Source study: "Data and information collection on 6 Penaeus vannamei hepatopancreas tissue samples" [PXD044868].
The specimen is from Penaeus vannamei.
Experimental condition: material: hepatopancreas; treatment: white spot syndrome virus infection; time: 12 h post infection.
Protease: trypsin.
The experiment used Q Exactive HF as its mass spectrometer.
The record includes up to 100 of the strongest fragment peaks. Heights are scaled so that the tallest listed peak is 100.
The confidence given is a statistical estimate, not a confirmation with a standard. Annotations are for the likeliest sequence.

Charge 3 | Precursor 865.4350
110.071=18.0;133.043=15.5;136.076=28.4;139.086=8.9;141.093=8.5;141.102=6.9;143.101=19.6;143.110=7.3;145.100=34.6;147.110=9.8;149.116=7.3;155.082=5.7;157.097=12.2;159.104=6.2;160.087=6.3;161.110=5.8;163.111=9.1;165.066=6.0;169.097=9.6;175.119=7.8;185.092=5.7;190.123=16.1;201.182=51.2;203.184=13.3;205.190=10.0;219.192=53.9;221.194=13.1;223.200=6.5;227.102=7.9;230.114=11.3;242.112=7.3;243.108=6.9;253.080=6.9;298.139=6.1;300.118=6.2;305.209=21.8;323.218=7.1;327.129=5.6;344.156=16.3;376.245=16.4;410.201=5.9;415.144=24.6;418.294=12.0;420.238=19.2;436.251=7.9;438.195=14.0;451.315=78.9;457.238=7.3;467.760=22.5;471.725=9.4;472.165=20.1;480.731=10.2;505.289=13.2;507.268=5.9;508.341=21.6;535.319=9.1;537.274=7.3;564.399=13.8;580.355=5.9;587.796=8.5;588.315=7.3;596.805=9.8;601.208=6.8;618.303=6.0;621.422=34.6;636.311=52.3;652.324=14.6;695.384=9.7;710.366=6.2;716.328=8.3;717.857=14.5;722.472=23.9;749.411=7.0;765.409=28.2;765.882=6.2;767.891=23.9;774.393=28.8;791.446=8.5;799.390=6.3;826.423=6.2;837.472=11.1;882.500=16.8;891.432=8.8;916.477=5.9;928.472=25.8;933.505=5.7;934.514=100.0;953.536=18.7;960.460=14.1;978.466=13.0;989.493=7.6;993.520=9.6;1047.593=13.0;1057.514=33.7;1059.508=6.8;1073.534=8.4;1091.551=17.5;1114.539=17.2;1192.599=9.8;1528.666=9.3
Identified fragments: 451.315 (y1); 564.399 (y2); 621.422 (y3); 722.472 (y4); 882.500 (y5); 953.536 (y6); 376.245 (b1); 505.289 (b2); 652.324 (b3); 765.409 (b4); 928.472 (b5); 1057.514 (b6); 1114.539 (b7); 1528.666 (b11); 993.520 (b6-CH4SO); 242.112 (int. GPS); 300.118 (int. PSD); 415.144 (int. PSDD); 133.043 (imm(C(cam))); 136.076 (imm(Y)); 305.209 (whole tag)
Candidate: (itraq8)-AEM(ox)LYEGPSDDLAC(cam)TGIK(itraq8)
Match probability: 99%
Elemental formula: C97[13C]14H180N26[15N]2O38S2; Precursor error: -1.3 ppm; Explained intensity: 31%; Cleavages seen: 14 of 17; Precursor neutral mass: 2593.283 Da; Order taken from the database: P8-D11